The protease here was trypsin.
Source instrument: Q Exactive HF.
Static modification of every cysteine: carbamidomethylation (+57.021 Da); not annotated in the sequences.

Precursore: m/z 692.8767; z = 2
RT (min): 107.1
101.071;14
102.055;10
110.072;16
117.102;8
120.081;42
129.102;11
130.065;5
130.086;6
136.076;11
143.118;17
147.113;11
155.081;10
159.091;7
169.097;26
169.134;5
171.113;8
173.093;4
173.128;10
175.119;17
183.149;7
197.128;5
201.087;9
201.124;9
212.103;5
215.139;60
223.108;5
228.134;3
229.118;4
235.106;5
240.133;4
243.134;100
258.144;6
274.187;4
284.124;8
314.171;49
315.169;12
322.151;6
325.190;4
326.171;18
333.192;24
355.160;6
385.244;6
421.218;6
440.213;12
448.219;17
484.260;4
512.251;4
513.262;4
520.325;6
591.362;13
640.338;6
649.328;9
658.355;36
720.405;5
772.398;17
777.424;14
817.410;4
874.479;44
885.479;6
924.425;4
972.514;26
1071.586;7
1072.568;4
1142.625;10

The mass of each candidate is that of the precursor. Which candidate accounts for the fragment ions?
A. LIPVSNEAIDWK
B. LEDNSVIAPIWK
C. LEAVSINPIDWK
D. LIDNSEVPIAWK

Candidate C, LEAVSINPIDWK. Matched b and y fragment ions: 3 for A, 4 for B, 11 for C and 2 for D.

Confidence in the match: 0.99
Ions assigned:
- 102.055: imm. E
- 129.102: y1-18
- 130.086: y1-17
- 143.118: internal-AV-28
- 147.113: y1
- 159.091: imm. W
- 171.113: internal-AV
- 173.093: internal-EA-28
- 173.128: internal-SI-28
- 201.087: internal-EA
- 201.124: internal-SI
- 212.103: internal-NP
- 215.139: a2
- 228.134: internal-IN
- 229.118: internal-ID
- 240.133: internal-AVS-18
- 243.134: b2
- 258.144: internal-AVS
- 314.171: b3
- 315.169: internal-SIN
- 326.171: internal-PID
- 333.192: y2
- 440.213: internal-NPID
- 448.219: y3
- 512.251: internal-PIDW
- 640.338: y5-18
- 658.355: y5
- 772.398: y6
- 885.479: y7
- 972.514: y8
- 1071.586: y9
- 1142.625: y10